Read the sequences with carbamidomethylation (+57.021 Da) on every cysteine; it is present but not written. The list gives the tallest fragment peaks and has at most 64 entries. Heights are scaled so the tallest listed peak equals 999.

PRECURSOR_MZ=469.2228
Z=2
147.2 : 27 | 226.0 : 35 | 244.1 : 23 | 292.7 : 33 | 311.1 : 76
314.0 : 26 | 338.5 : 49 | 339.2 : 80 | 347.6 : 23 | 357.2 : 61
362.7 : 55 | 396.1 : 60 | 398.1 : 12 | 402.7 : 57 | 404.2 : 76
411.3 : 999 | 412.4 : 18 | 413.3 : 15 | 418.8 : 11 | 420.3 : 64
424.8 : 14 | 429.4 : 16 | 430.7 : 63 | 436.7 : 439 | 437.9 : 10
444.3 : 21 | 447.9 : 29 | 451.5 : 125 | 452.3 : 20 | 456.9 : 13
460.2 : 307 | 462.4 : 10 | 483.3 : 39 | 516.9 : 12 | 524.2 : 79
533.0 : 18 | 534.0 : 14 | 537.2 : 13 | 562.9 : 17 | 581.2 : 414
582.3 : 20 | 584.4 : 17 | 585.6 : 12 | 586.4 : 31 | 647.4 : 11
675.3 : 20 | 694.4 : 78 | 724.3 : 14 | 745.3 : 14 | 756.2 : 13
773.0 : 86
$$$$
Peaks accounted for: y1 +K = 147.2 | y4 +S[+79.9663]PL = 524.2 | y6 +IG = 694.4 | b2 +EN = 244.1 | b2-H2O = 226.0 | y5 or b5 = 581.2 | precursor-H2O++ = 460.2
First choice: ENIGS[+79.9663]PLK (confidence 98%)
Modifications: phosphorylation on S5 | Precursor error: -0.8 ppm | Share of listed intensity explained: 25% | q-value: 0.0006 | Neutral mass: 936.431 Da | Order taken from the database: E1-N2, I3-G4, S5-L7

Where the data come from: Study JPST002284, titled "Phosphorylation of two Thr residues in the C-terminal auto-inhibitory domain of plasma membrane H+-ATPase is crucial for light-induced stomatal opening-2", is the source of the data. In terms of species, the sample is from Arabidopsis thaliana. Sample conditions: material: guard cell protoplasts; extract: phosphopeptide enrichment (HAMMOC titania). Digestion of the proteins employed trypsin. Analysis was carried out on LTQ Orbitrap. Fragment m/z values are accurate only to about 0.5.